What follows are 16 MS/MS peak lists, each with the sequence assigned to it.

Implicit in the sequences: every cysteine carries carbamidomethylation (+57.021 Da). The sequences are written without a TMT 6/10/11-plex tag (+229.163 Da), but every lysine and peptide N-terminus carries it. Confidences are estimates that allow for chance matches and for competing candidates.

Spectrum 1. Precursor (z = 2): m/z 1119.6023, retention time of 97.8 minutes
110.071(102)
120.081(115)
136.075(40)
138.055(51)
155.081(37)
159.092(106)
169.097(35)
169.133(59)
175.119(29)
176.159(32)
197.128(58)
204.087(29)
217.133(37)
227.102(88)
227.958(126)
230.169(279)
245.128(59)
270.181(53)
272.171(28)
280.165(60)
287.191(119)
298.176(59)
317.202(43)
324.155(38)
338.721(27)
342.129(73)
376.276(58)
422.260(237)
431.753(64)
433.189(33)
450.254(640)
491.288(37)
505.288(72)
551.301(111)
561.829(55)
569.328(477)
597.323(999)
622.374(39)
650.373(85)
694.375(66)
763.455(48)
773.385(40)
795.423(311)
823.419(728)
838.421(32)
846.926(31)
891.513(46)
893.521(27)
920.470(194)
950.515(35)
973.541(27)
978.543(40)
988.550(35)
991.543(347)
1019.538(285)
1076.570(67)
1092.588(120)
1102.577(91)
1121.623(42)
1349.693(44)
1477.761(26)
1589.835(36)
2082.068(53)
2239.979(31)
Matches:
- SFSVLQSAAMPFMGVALPR [good, 90%]
Mass error: -0.1 ppm
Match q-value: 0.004
Ions assigned:
120.08 → imm F
175.12 → y1
230.17 → cleaved tag
272.17 → y2
317.20 → b1
551.30 → b3
622.37 → a4
650.37 → b4
763.46 → b5
891.51 → b6
978.54 → b7
1477.76 → b12-H2O

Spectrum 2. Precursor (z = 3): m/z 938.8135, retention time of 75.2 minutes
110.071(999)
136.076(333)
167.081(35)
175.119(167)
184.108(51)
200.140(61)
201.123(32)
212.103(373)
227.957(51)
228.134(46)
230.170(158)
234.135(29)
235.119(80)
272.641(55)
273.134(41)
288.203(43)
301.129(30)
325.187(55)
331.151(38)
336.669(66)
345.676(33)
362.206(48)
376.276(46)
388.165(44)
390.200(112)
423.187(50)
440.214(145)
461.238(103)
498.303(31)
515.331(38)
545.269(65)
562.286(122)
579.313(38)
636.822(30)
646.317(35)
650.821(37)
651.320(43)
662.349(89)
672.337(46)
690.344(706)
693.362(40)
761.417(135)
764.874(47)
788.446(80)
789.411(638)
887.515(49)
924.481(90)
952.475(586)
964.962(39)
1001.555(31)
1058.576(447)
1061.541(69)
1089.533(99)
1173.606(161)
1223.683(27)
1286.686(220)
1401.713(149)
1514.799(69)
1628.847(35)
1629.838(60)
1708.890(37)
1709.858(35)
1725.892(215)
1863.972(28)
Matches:
- CATQVYHPNIDLDGNVCLNILR [firm, 99%]
Mass error: +1.1 ppm
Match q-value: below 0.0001
Ions assigned:
110.07 → imm H
136.08 → imm Y
175.12 → y1
184.11 → internal PN-CO
200.14 → internal QV-CO
212.10 → internal PN
228.13 → internal QV
230.17 → cleaved tag
235.12 → internal HP
273.13 → internal YH-CO
288.20 → y2
301.13 → internal YH
325.19 → internal PNI
362.21 → a1
388.17 → internal CLN
390.20 → b1
440.21 → internal PNID
461.24 → b2
498.30 → y4-NH3
515.33 → y4
545.27 → b7^2
562.29 → b3
650.82 → b9^2
651.32 → b9^2 M+1
662.35 → a4
672.34 → b4-H2O
690.34 → b4
761.42 → a5
764.87 → b11^2
788.45 → y6
789.41 → b5
887.52 → y7
924.48 → a6
952.48 → b6
1001.56 → y8
1058.58 → y9
1061.54 → a7
1089.53 → b7
1173.61 → y10
1286.69 → y11
1401.71 → y12
1514.80 → y13
1628.85 → y14
1629.84 → y14 M+1
1725.89 → y15

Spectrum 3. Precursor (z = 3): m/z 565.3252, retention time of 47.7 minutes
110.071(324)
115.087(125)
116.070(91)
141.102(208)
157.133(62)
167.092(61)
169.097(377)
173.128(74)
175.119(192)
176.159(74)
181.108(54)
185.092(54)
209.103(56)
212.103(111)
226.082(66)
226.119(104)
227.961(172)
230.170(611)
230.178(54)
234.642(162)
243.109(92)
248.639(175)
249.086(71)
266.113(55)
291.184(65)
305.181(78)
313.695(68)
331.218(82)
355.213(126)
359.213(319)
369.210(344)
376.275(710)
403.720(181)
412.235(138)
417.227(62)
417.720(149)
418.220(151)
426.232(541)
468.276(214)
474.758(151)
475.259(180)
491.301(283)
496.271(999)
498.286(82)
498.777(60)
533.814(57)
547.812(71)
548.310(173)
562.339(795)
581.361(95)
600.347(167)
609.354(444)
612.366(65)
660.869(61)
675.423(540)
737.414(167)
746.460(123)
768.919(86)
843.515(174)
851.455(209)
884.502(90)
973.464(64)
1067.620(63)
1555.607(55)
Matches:
- EHLQNPAIADK [firm, 99%]
Mass error: -1.6 ppm
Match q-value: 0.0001
Ions assigned:
110.07 → imm H
141.10 → internal PA-CO
169.10 → internal PA
212.10 → internal NP
230.17 → cleaved tag
243.11 → internal QN
248.64 → b2^2
305.18 → b3^2
331.22 → a1
359.21 → b1
369.21 → b4^2
376.28 → y1
417.23 → b5-H2O^2
417.72 → b5-NH3^2
418.22 → b5-NH3^2 M+1
426.23 → b5^2
468.28 → a2
474.76 → b6^2
475.26 → b6^2 M+1
491.30 → y2
496.27 → b2
562.34 → y3
581.36 → a3
609.35 → b3
675.42 → y4
737.41 → b4
746.46 → y5
843.52 → y6
851.46 → b5

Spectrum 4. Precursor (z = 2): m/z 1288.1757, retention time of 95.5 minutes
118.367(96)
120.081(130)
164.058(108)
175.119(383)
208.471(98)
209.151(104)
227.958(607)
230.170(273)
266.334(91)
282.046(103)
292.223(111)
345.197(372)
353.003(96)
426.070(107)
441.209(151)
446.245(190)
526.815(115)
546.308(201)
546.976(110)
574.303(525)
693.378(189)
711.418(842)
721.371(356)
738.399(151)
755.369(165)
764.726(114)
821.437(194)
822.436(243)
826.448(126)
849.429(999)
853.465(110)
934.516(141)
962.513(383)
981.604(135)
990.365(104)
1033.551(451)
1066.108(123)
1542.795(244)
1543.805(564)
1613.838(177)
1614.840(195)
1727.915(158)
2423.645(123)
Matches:
- DTQFQIAPQSQIYDYILFR [firm, 99%]
Mass error: +1.8 ppm
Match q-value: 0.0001
Ions assigned:
120.08 → imm F
175.12 → y1
230.17 → cleaved tag
345.20 → b1
441.21 → internal PQSQ
446.25 → b2
546.31 → a3
574.30 → b3
693.38 → a4
711.42 → y5
721.37 → b4
821.44 → a5
826.45 → y6
849.43 → b5
934.52 → a6
962.51 → b6
1033.55 → b7
1542.80 → y12
1613.84 → y13
1614.84 → y13 M+1

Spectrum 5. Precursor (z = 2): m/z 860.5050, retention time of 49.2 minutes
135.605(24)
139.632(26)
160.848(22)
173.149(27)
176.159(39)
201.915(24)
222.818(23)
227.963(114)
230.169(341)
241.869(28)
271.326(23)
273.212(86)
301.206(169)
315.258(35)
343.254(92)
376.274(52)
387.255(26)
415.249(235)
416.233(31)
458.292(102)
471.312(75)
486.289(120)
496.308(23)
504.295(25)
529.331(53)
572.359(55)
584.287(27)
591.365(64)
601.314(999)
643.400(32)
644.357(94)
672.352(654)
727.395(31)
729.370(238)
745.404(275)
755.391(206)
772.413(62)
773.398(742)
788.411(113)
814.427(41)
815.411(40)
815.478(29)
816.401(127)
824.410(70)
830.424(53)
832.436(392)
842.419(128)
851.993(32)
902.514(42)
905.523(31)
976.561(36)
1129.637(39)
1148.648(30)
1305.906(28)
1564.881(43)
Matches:
- LQTATASQVTNK [good, 90%]
Mass error: +1.3 ppm
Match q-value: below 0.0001
Ions assigned:
230.17 → cleaved tag
315.26 → a1
343.25 → b1
376.27 → y1
471.31 → b2
572.36 → b3
591.37 → y3
643.40 → b4
815.48 → b6
851.99 → p-NH3^2
902.51 → b7
905.52 → y6
976.56 → y7
1129.64 → b9
1148.65 → y9

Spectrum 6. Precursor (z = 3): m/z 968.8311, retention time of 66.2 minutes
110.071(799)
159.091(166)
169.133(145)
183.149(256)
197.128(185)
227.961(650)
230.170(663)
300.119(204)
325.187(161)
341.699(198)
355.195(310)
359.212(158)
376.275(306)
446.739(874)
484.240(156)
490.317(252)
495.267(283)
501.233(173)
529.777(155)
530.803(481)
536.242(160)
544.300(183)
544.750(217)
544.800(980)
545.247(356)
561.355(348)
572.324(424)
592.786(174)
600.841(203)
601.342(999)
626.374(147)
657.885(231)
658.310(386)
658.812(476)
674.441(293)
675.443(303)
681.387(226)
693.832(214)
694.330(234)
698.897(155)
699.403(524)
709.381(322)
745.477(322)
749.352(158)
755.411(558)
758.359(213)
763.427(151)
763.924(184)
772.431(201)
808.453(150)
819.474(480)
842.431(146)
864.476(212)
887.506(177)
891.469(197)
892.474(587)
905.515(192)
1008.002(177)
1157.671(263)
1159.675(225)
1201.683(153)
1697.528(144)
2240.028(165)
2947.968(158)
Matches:
- EVNHMCSLNAQAYPDSLALANK [good, 90%]
Mass error: +1.4 ppm
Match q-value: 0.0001
Ions assigned:
110.07 → imm H
230.17 → cleaved tag
300.12 → internal PDS
355.20 → b4^2
359.21 → b1
376.28 → y1
484.24 → internal PDSLA
490.32 → y2
561.36 → y3
572.32 → b3
674.44 → y4
681.39 → a4
709.38 → b4
745.48 → y5
1157.67 → y9

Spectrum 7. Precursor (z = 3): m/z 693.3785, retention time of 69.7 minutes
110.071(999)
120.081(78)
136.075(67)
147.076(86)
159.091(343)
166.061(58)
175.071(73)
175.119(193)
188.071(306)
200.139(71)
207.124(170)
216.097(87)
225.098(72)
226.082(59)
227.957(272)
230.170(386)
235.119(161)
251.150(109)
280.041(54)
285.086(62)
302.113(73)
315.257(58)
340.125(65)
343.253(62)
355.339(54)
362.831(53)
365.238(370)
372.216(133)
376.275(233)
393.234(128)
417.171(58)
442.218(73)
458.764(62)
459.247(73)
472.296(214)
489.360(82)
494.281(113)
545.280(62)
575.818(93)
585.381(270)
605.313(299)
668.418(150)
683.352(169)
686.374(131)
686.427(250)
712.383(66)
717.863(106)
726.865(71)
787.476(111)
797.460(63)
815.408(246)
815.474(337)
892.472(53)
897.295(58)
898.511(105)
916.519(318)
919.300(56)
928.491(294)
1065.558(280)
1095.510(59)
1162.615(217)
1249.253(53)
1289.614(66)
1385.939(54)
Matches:
- LELTETPHLENLHFR [firm, 99%]
Mass error: -1.1 ppm
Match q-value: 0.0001
Ions assigned:
110.07 → imm H
120.08 → imm F
175.12 → y1
207.12 → internal PH-CO
230.17 → cleaved tag
235.12 → internal PH
251.15 → internal HL
315.26 → a1
343.25 → b1
442.22 → y3-NH3
459.25 → y3
472.30 → b2
575.82 → b8^2
585.38 → b3
668.42 → b4-H2O
686.37 → y5
686.43 → b4
787.48 → a5
797.46 → b5-H2O
815.41 → y6
815.47 → b5
898.51 → b6-H2O
916.52 → b6
928.49 → y7
1065.56 → y8
1162.62 → y9

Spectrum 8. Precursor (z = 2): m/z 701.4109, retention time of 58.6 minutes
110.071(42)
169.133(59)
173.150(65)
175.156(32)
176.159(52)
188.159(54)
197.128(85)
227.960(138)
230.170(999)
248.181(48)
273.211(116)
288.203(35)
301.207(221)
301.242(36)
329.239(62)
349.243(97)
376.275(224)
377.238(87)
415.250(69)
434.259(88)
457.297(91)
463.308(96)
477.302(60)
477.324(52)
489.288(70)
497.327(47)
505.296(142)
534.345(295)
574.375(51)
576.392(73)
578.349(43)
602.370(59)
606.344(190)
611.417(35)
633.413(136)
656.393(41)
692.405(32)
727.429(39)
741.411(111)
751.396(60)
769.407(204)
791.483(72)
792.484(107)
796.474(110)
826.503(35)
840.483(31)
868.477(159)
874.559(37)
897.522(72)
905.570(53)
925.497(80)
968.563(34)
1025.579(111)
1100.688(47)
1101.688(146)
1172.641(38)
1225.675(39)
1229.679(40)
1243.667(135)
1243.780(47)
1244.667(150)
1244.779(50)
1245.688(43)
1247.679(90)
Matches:
- FGATYVGTK [firm, 99%]
Mass error: +0.2 ppm
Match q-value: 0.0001
Ions assigned:
230.17 → cleaved tag
349.24 → a1
376.28 → y1
377.24 → b1
434.26 → b2
477.30 → a3
477.32 → y2
505.30 → b3
534.35 → y3
578.35 → a4
606.34 → b4
633.41 → y4
692.41 → p-H2O^2
741.41 → a5
751.40 → b5-H2O
769.41 → b5
796.47 → y5
840.48 → a6
868.48 → b6
897.52 → y6
925.50 → b7
968.56 → y7
1025.58 → y8

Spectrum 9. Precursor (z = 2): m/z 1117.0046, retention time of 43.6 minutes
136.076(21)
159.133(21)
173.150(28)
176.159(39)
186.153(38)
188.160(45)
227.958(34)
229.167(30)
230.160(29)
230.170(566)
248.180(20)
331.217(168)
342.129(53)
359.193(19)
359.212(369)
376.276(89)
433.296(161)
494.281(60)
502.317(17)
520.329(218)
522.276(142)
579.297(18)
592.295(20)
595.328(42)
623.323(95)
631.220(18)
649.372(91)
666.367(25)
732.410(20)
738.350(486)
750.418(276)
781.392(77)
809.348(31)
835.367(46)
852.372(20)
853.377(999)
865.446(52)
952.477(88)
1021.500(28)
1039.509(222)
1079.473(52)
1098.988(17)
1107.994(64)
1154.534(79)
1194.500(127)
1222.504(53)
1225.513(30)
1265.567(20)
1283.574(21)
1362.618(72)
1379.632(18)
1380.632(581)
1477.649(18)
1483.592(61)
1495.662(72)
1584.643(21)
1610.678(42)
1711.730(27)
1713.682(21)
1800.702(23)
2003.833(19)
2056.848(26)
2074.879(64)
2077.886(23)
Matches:
- EYTDDPEDSSDTESGK [firm, 99%]
Mass error: -0.6 ppm
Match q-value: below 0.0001
Ions assigned:
136.08 → imm Y
230.17 → cleaved tag
331.22 → a1
342.13 → internal DPE
359.21 → b1
376.28 → y1
433.30 → y2
494.28 → a2
502.32 → y3-H2O
520.33 → y3
522.28 → b2
595.33 → a3
623.32 → b3
631.22 → internal PEDSSD
649.37 → y4
732.41 → y5-H2O
738.35 → b4
750.42 → y5
835.37 → b5-H2O
853.38 → b5
865.45 → y6
952.48 → y7
1021.50 → y8-H2O
1039.51 → y8
1079.47 → b7
1107.99 → p-H2O^2
1154.53 → y9
1194.50 → b8
1265.57 → y10-H2O
1283.57 → y10
1362.62 → y11-H2O
1380.63 → y11
1477.65 → y12-H2O
1483.59 → b11
1495.66 → y12
1584.64 → b12
1610.68 → y13
1711.73 → y14
1713.68 → b13
1800.70 → b14

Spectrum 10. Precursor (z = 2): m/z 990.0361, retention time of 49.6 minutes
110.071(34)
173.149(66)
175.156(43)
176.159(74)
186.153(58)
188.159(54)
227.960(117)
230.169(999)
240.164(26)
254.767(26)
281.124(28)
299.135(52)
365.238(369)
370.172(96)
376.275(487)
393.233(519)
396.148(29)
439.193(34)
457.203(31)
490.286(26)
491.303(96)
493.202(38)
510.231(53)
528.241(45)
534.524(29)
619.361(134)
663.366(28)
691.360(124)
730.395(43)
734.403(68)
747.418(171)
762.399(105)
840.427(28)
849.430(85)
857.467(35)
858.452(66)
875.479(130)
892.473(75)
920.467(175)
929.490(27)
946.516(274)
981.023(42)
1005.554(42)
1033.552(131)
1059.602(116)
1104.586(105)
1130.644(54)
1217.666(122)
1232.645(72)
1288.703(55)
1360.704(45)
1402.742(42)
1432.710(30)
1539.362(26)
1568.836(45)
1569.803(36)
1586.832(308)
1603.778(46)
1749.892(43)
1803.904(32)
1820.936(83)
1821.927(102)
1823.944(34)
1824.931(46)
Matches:
- YPSNASAIAQQQDK [firm, 99%]
Mass error: +2.6 ppm
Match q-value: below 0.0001
Ions assigned:
230.17 → cleaved tag
281.12 → internal PSN-H2O
299.14 → internal PSN
365.24 → a1
370.17 → internal PSNA
376.28 → y1
393.23 → b1
457.20 → internal PSNAS
490.29 → b2
491.30 → y2
528.24 → internal PSNASA
619.36 → y3
663.37 → a4
691.36 → b4
730.40 → y4-NH3
734.40 → a5
747.42 → y4
762.40 → b5
849.43 → b6
857.47 → y5-H2O
858.45 → y5-NH3
875.48 → y5
892.47 → a7
920.47 → b7
929.49 → y6-NH3
946.52 → y6
981.02 → p-H2O^2
1005.55 → a8
1033.55 → b8
1059.60 → y7
1104.59 → b9
1130.64 → y8
1217.67 → y9
1232.65 → b10
1288.70 → y10
1360.70 → b11
1402.74 → y11
1569.80 → y13-NH3
1586.83 → y13
1603.78 → b13

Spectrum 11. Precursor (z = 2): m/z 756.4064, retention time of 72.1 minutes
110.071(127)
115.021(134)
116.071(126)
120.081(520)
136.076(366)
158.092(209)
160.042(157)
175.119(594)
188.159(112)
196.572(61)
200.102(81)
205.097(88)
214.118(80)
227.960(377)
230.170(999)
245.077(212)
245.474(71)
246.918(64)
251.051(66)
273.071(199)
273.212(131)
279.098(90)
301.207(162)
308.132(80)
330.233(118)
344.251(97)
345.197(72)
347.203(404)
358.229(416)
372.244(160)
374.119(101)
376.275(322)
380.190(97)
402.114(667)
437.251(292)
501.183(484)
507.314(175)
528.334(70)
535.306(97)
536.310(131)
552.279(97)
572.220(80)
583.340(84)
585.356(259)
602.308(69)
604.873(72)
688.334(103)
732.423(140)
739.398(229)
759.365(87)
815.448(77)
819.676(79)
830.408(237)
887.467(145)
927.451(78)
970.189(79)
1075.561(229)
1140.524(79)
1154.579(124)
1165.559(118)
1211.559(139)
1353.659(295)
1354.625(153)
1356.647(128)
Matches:
- QLNFVEDYVR [firm, 99%]
Mass error: -0.0 ppm
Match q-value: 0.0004
Ions assigned:
120.08 → imm F
136.08 → imm Y
158.09 → y1-NH3
175.12 → y1
230.17 → cleaved tag
330.23 → a1
358.23 → b1
437.25 → y3
552.28 → y4
585.36 → b3
732.42 → b4
927.45 → y7
1075.56 → b7
1154.58 → y9

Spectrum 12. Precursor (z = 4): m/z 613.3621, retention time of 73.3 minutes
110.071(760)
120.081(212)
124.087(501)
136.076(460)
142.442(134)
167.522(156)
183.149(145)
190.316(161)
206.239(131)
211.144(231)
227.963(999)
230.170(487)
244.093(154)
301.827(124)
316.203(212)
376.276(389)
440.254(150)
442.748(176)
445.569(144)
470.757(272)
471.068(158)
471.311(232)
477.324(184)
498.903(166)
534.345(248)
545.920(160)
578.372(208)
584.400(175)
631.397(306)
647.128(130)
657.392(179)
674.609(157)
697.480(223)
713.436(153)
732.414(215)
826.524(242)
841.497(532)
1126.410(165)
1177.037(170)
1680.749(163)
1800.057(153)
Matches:
- VAAIEAGVPIVPGTDGPVTTK [good, 90%]
Mass error: -0.2 ppm
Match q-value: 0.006
Ions assigned:
230.17 → cleaved tag
376.28 → y1
471.31 → b3
477.32 → y2
578.37 → y3
584.40 → b4
713.44 → b5
841.50 → b7

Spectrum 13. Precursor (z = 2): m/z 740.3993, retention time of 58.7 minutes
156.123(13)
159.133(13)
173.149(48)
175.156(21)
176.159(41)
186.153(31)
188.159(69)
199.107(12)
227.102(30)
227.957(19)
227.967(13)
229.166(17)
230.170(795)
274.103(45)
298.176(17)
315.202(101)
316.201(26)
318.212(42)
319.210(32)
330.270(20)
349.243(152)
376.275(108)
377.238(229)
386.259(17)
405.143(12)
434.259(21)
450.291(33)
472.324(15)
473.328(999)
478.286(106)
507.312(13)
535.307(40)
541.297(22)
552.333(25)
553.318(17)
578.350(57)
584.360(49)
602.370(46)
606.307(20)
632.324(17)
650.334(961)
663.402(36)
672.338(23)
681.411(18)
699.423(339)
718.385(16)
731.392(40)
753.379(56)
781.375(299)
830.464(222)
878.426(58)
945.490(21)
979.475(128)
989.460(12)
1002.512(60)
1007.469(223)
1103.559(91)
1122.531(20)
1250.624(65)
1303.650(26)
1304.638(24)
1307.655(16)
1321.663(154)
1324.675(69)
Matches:
- FTGDMPEPK [firm, 99%]
Mass error: -0.3 ppm
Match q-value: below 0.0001
Ions assigned:
199.11 → internal PE-CO
227.10 → internal PE
230.17 → cleaved tag
274.10 → internal TGD
349.24 → a1
376.28 → y1
377.24 → b1
405.14 → internal TGDM
450.29 → a2
473.33 → y2
478.29 → b2
507.31 → a3
535.31 → b3
584.36 → y3-H2O
602.37 → y3
632.32 → b4-H2O
650.33 → b4
681.41 → y4-H2O
699.42 → y4
731.39 → p-H2O^2
753.38 → a5
781.38 → b5
830.46 → y5
878.43 → b6
945.49 → y6
979.48 → a7
989.46 → b7-H2O
1002.51 → y7
1007.47 → b7
1103.56 → y8

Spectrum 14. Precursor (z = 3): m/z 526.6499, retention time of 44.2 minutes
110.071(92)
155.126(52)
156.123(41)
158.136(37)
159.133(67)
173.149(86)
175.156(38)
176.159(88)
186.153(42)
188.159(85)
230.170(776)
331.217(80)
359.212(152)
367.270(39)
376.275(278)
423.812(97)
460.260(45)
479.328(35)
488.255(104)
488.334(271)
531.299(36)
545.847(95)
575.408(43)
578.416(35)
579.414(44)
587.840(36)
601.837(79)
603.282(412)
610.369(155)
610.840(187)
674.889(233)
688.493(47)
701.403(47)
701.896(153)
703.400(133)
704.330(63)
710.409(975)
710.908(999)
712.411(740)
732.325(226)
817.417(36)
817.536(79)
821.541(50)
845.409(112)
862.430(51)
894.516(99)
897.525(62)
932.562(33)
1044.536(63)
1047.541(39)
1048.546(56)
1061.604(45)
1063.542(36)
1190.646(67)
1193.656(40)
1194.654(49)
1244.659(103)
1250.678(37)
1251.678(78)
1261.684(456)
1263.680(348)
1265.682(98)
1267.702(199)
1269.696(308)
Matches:
- EEDELKK [firm, 99%]
Mass error: -0.1 ppm
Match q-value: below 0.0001
Ions assigned:
230.17 → cleaved tag
331.22 → a1
359.21 → b1
367.27 → y2^2
376.28 → y1
423.81 → y3^2
460.26 → a2
479.33 → y4-H2O^2
488.26 → b2
488.33 → y4^2
545.85 → y5^2
601.84 → b6^2
603.28 → b3
610.37 → y6^2
704.33 → a4
732.33 → b4
817.42 → a5
845.41 → b5

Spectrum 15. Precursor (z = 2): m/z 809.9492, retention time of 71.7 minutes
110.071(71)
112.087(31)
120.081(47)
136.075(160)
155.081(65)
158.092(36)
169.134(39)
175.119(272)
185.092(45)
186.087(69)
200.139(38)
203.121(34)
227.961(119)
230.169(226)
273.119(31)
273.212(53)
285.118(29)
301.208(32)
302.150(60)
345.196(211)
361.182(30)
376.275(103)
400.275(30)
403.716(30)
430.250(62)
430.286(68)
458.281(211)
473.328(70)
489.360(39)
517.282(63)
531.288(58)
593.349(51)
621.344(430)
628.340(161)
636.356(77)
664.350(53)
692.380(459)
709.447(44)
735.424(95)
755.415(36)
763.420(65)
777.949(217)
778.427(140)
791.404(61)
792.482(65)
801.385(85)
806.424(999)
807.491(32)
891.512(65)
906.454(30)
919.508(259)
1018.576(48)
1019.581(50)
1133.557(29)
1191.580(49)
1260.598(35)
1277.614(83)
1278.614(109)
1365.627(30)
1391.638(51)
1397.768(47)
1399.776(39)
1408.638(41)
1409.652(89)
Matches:
- AESFVM[Oxidation]GYLK [good, 90%]
Mass error: -0.2 ppm
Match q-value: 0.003
Ions assigned:
120.08 → imm F
136.08 → imm Y
230.17 → cleaved tag
273.21 → a1
301.21 → b1
376.28 → y1
430.25 → b2
489.36 → y2
517.28 → b3
636.36 → a4
664.35 → b4
709.45 → y4
735.42 → a5
763.42 → b5
777.95 → p-CH4SO^2
792.48 → y5-CH4SO

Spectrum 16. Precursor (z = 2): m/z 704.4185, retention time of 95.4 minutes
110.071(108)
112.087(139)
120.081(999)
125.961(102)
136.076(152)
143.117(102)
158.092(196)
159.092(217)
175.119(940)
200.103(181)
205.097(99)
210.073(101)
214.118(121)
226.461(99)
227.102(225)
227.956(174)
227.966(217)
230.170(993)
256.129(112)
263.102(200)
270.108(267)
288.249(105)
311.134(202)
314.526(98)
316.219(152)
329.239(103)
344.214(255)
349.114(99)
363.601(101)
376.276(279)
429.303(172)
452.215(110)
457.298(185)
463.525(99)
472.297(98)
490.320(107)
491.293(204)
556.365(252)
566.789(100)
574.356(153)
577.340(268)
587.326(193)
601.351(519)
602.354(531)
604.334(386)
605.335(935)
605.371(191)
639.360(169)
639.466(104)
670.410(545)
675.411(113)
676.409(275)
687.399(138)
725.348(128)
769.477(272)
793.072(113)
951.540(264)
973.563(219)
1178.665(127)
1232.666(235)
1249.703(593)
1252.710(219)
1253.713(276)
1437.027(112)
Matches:
- NIVNVFGFLR [firm, 99%]
Mass error: -0.9 ppm
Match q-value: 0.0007
Ions assigned:
112.09 → imm R-NH3
120.08 → imm F
158.09 → y1-NH3
175.12 → y1
230.17 → cleaved tag
316.22 → a1
344.21 → b1
429.30 → a2
457.30 → b2
556.37 → b3
639.36 → y5
670.41 → b4
769.48 → b5
951.54 → y8
973.56 → b7

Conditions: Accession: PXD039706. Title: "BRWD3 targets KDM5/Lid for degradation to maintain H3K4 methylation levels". Source species: Drosophila melanogaster. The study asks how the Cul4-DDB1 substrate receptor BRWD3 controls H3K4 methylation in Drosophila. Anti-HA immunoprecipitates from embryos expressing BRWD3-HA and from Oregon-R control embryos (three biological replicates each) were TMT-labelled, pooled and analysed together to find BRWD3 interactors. Conditions of this sample: material: embryos; time: 18-24 h after egg laying; extract: anti-HA immunoprecipitation; mixed conditions: BRWD3-HA IP and Oregon-R control IP, 3 replicates each. Digestion of the proteins employed trypsin. Recorded with HCD fragmentation (instrument: Orbitrap Fusion).